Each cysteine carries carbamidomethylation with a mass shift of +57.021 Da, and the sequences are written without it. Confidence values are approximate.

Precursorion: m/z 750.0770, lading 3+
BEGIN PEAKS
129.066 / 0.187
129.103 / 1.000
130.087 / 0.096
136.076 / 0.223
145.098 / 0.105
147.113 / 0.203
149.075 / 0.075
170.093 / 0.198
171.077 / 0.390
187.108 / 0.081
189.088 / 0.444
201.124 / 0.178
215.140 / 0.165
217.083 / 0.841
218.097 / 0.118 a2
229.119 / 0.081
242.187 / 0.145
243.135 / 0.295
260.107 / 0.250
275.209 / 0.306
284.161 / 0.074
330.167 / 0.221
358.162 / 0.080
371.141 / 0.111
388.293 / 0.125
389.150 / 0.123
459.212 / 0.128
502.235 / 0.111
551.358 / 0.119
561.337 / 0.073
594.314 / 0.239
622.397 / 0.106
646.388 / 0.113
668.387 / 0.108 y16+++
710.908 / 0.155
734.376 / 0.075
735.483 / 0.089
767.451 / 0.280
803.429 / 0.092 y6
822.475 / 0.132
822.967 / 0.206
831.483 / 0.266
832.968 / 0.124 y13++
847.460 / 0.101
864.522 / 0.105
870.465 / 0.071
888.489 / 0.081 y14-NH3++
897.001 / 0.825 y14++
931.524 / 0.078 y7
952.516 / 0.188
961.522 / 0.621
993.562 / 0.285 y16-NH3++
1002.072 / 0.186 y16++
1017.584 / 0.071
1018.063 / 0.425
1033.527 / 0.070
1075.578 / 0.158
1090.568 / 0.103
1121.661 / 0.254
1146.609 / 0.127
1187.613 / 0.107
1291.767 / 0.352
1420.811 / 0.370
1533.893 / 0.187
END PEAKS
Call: NMPLQHLLEQIKELEKER, probability 90%
Modifications: none; Molecular formula: C98H166N28O30S; Theoretical neutral mass: 2247.2045 Da; Precursor mass error: +2.1 ppm; Intensity explained: 14%; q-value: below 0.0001; Protein match: Desmoplakin (DSP, P15924); Precursor neutral mass: 2247.209 Da; Stretches of unproven order: N1-M2, P3-L4, H6-I11, E13-R18

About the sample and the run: Biological source: Homo sapiens. The sample: material: integrin adhesion complexes from keratinocytes; time: 72 h culture; extract: DTBP-crosslinked integrin adhesion complex isolation, in-gel trypsin digestion. Enzymatic digestion was performed using trypsin. Instrument = Q Exactive HF.